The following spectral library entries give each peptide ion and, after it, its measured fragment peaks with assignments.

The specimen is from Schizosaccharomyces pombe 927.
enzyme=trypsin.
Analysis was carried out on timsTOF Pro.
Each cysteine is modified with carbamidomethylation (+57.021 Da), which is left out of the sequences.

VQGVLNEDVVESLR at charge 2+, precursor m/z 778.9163
(105.490,0.056),
(244.162,0.147),
(285.154,0.978) (b3),
(299.117,0.339),
(311.170,0.396),
(313.155,0.056),
(340.203,0.266),
(340.215,0.085),
(356.222,0.836),
(375.232,0.226) (y3),
(384.228,0.311) (b4),
(404.209,0.056),
(443.210,0.254) (int. EDVV),
(445.256,0.226),
(470.312,0.277),
(479.235,0.587),
(482.314,0.062),
(487.256,0.147) (y4-NH3),
(502.302,0.503),
(581.215,0.277),
(603.345,0.328) (y5),
(613.337,0.458),
(636.841,0.288) (y11^2+),
(652.326,0.226),
(702.417,1.000) (y6),
(704.811,0.243),
(730.399,0.458),
(748.389,0.316),
(753.356,0.384),
(764.391,0.429),
(773.346,0.186),
(817.439,0.153) (y7),
(818.405,0.288),
(821.108,0.085),
(826.532,0.356),
(830.416,0.407),
(845.508,0.429),
(854.502,0.441),
(920.463,0.062),
(946.494,0.887) (y8),
(1015.530,0.633),
(1061.542,0.158),
(1061.614,0.266),
(1072.554,0.311),
(1087.519,0.299),
(1172.078,0.130),
(1173.611,0.859) (y10),
(1175.646,0.288),
(1176.621,0.243),
(1185.648,0.542),
(1221.604,0.062),
(1404.526,0.056)
Confidence: 98%

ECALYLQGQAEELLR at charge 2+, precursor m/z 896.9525
(246.110,0.097),
(263.142,0.118),
(270.104,0.108),
(326.149,0.128),
(343.106,0.268) (b3-H2O),
(345.162,0.487),
(361.120,0.225) (b3),
(362.130,0.143),
(363.118,0.098),
(363.150,0.132),
(387.193,0.103),
(388.145,0.098),
(415.277,0.100),
(444.245,0.100),
(456.189,0.328) (b4-H2O),
(474.200,0.380) (b4),
(475.182,0.145),
(489.173,0.178),
(491.200,0.110),
(510.243,0.118),
(517.339,0.106),
(521.216,0.101),
(534.264,0.146),
(546.252,0.116),
(551.816,0.108),
(563.281,0.114),
(592.245,0.178),
(593.259,0.112),
(607.821,0.108),
(616.341,0.239),
(621.843,0.097),
(637.269,0.273) (b5),
(645.241,0.123),
(646.325,0.121),
(659.380,0.126) (y5),
(685.804,0.134),
(691.369,0.115),
(730.408,0.202) (y6),
(733.357,0.108),
(745.852,0.131),
(750.345,0.209) (b6),
(750.370,0.103),
(765.320,0.109),
(774.946,0.098),
(777.359,0.100),
(817.376,0.096),
(879.409,0.112),
(881.454,0.098),
(888.945,0.140),
(889.938,0.228),
(898.927,0.155),
(899.457,0.164),
(899.976,0.097),
(915.488,1.000) (y8),
(918.420,0.097) (b8-NH3),
(1002.558,0.105),
(1009.527,0.161),
(1026.521,0.119) (y9-NH3),
(1043.532,0.196),
(1043.559,0.294) (y9),
(1089.548,0.115),
(1156.630,0.316) (y10),
(1790.807,0.892),
(1794.910,0.310)
Confidence: 99%

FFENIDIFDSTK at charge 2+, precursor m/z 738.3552
(238.411,0.073),
(267.149,0.549) (a2),
(282.119,0.090),
(285.127,0.086),
(295.143,0.199) (b2),
(315.151,0.084),
(315.168,0.080),
(330.124,0.082),
(335.193,0.199) (y3),
(335.212,0.087),
(337.124,0.081),
(343.165,0.081),
(351.166,0.144),
(356.212,0.094),
(414.199,0.068),
(424.188,0.141) (b3),
(428.157,0.072),
(433.187,0.071) (y4-NH3),
(448.250,0.075),
(449.255,0.099),
(450.219,0.071) (y4),
(451.212,0.108),
(454.182,0.143),
(472.205,0.073) (int. ENID),
(493.198,0.125),
(504.244,0.134) (int. FENI),
(526.991,0.073),
(538.230,0.296) (b4),
(540.224,0.100),
(562.185,0.073),
(571.794,0.083),
(573.264,0.073),
(579.270,0.104) (y5-H2O),
(594.810,0.070),
(597.287,0.699) (y5),
(623.318,0.158) (a5),
(623.988,0.081),
(634.287,0.085) (b5-NH3),
(634.304,0.141),
(651.314,0.120) (b5),
(654.800,0.078),
(656.810,0.095),
(679.314,0.090),
(705.351,0.083),
(710.364,0.293) (y6),
(710.394,0.111),
(711.409,0.069),
(731.295,0.072),
(749.317,0.069) (b6-NH3),
(768.459,0.087),
(808.382,0.101) (y7-NH3),
(825.395,1.000) (y7),
(847.379,0.084),
(870.890,0.071),
(897.492,0.096),
(915.545,0.124),
(936.445,0.072),
(938.482,0.122) (y8),
(939.492,0.216),
(942.487,0.070),
(1035.505,0.113) (y9-NH3),
(1052.528,0.431) (y9),
(1163.540,0.120),
(1181.565,0.299) (y10)
Confidence: 99%

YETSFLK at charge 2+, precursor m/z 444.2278
(235.109,0.276),
(247.074,0.214),
(260.194,0.133) (y2),
(265.118,0.359) (a2),
(270.180,0.208),
(282.106,0.396),
(299.157,0.125),
(300.120,0.178) (int. ETS-H2O),
(304.202,0.160),
(308.157,0.139),
(310.212,0.145),
(318.128,0.208) (int. ETS),
(318.140,0.606),
(329.191,0.151),
(331.198,0.174),
(348.153,0.193),
(360.160,0.191),
(386.251,0.241),
(388.257,0.143),
(393.677,0.276),
(407.263,0.203) (y3),
(408.277,0.137),
(414.212,0.127),
(419.191,0.473),
(421.720,0.122),
(428.248,0.465),
(434.224,0.218),
(437.204,0.324),
(447.203,0.147),
(465.200,0.394),
(472.345,0.135),
(473.280,0.266),
(477.239,0.143),
(492.262,0.178),
(494.296,0.998) (y4),
(496.184,0.174),
(513.210,0.261),
(529.303,0.147),
(533.310,0.141),
(540.338,0.133),
(550.282,0.214),
(551.325,0.224),
(570.229,0.297),
(577.348,0.185),
(595.342,0.863) (y5),
(596.343,0.863),
(619.358,0.241),
(628.336,0.297),
(628.366,0.357),
(645.356,0.166),
(660.395,0.143),
(662.371,0.154),
(663.321,0.135),
(672.339,0.492),
(675.288,0.168),
(680.381,0.168),
(685.286,0.125),
(688.365,0.363),
(688.389,0.139),
(700.423,0.139),
(706.377,0.413) (y6-H2O),
(712.371,0.135),
(724.391,1.000) (y6),
(747.375,0.168)
Confidence: 99%

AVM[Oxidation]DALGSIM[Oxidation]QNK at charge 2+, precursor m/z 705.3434
(236.136,0.105),
(247.116,0.107),
(258.109,0.269),
(263.068,0.209) (int. M[Oxidation]D),
(270.111,0.097),
(306.109,0.091),
(318.146,0.159) (b3),
(334.106,0.556) (int. M[Oxidation]DA),
(341.183,0.129),
(346.107,0.099),
(363.135,0.097),
(371.204,0.201) (y3-H2O),
(385.695,0.123),
(389.215,0.142) (y3),
(390.140,0.146) (int. M[Oxidation]QN),
(405.141,0.157),
(405.176,0.149) (a4),
(418.118,0.101),
(421.201,0.088),
(433.176,0.716) (b4),
(435.174,0.103),
(459.189,0.138),
(461.171,0.109),
(472.251,0.101) (y4-CH4SO),
(476.219,0.269) (a5),
(486.196,0.149) (b5-H2O),
(499.251,0.113),
(501.195,0.155),
(504.208,0.459) (b5),
(515.222,0.144),
(519.226,0.243) (y4-NH3),
(536.243,0.611) (y4),
(538.274,0.153),
(558.289,0.115),
(572.272,0.109),
(589.300,0.105) (a6),
(617.295,0.217) (b6),
(620.273,0.107),
(633.322,0.089),
(649.332,0.188) (y5),
(649.353,0.111),
(670.314,0.097),
(672.364,0.134) (y6-CH4SO),
(673.346,0.122) (precursor-CH4SO^2+),
(673.845,0.196) (precursor-CH4SO^2+ 13C),
(679.349,0.172),
(686.321,0.146),
(729.388,0.722) (y7-CH4SO),
(736.362,0.302) (y6),
(736.384,0.124),
(743.362,0.114),
(776.367,0.134) (y7-NH3),
(785.322,0.101),
(793.388,0.887) (y7),
(794.391,1.000),
(842.470,0.355) (y8-CH4SO),
(906.469,0.964) (y8),
(913.512,0.092) (y9-CH4SO),
(914.497,0.099),
(977.501,0.462) (y9),
(978.536,0.093),
(1092.540,0.269) (y10),
(1094.543,0.096),
(1175.573,0.178) (y11-CH4SO)
Confidence: 99%